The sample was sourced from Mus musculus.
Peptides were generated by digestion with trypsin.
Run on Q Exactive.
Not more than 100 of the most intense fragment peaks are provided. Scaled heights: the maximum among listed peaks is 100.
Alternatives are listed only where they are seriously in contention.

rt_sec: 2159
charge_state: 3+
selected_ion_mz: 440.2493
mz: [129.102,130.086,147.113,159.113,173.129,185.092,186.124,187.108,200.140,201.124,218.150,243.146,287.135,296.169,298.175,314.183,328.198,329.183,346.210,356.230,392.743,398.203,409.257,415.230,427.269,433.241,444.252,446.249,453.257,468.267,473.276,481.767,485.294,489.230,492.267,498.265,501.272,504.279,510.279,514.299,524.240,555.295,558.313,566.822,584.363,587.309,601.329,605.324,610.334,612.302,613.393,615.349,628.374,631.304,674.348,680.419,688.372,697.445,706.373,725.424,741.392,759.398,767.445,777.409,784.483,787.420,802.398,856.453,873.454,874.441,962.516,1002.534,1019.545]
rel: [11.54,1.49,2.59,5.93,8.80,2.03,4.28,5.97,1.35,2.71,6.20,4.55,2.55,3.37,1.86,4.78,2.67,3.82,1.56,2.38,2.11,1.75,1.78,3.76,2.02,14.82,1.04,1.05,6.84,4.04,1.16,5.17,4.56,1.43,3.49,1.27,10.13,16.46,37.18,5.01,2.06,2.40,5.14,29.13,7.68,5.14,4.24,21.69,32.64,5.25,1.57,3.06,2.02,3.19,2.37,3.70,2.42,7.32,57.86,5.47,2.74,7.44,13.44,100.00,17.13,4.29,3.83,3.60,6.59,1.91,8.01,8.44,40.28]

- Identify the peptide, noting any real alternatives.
  VSLGGKATTASQAK (near certain)

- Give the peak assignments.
  129.102 y1-H2O+, 130.086 y1-NH3+, 147.113 y1+, 159.113 a2+, 186.124 int. GK, 187.108 b2+, 200.140 y2-H2O+, 201.124 y2-NH3+, 218.150 y2+, 243.146 int. GGK, 287.135 int. ASQ, 314.183 int. GGKA, 328.198 y3-H2O+, 329.183 y3-NH3+, 346.210 y3+, 356.230 int. LGGK, 415.230 y4-H2O+, 433.241 y4+, 444.252 y9-H2O++, 453.257 y9++, 481.767 y10++, 501.272 y11-H2O++, 504.279 y5+, 510.279 y11++, 558.313 y12-NH3++, 566.822 y12++, 587.309 y6-H2O+, 601.329 y13-H2O++, 605.324 y6+, 610.334 y13++, 706.373 y7+, 759.398 y8-H2O+, 777.409 y8+, 962.516 y10+, 1002.534 y11-NH3+, 1019.545 y11+